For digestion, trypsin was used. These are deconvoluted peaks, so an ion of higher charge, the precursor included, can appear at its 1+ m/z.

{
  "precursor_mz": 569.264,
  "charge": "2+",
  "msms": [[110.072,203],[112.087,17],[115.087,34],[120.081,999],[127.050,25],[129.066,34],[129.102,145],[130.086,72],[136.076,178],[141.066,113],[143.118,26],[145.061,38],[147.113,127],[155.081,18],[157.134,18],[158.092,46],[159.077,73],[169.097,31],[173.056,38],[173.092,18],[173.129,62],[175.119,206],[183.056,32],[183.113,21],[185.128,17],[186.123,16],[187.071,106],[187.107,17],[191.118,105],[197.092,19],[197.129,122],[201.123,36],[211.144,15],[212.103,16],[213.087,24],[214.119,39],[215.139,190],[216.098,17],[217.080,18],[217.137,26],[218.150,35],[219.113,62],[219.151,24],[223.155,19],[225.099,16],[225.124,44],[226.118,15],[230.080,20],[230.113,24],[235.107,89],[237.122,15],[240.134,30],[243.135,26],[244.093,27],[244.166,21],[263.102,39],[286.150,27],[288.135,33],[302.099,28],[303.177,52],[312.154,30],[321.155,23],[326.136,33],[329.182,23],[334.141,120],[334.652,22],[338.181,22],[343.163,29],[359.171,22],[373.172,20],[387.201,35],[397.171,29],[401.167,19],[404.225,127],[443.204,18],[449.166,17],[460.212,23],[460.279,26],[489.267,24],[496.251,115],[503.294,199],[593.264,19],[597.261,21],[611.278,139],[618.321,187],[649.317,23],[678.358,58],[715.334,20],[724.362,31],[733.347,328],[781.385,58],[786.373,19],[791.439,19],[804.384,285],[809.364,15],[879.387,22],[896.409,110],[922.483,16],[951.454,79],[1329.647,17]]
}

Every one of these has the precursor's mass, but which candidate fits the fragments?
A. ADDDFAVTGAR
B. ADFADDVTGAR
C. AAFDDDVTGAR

It's B: ADFADDVTGAR. Matched b and y ion counts: 7 for A, 10 for B and 6 for C.

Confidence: high, 99%
Fragment matches: y1 175.119, y3 303.177, y4 404.225, y5 503.294, y6 618.321, y7 733.347, y8 804.384, y9 951.454, b2 187.071, b3 334.141, y1-NH3 158.092, y3-NH3 286.150, y4-NH3 387.201, y7-H2O 715.334, y8-H2O 786.373, a2 159.077, int(GA) 129.066, int(VT-CO) 173.129, int(VT-H2O) 183.113, int(FA-CO) 191.118, int(VT) 201.123, int(TGA-H2O) 212.103, int(FA) 219.113, int(TGA) 230.113, int(DF-CO) 235.107, int(DF) 263.102, int(ADD) 302.099, int(VTGA) 329.182, int(DVTG) 373.172, int(ADDV) 401.167, int(DFAD) 449.166, imm(R-NH3) 112.087, imm(F) 120.081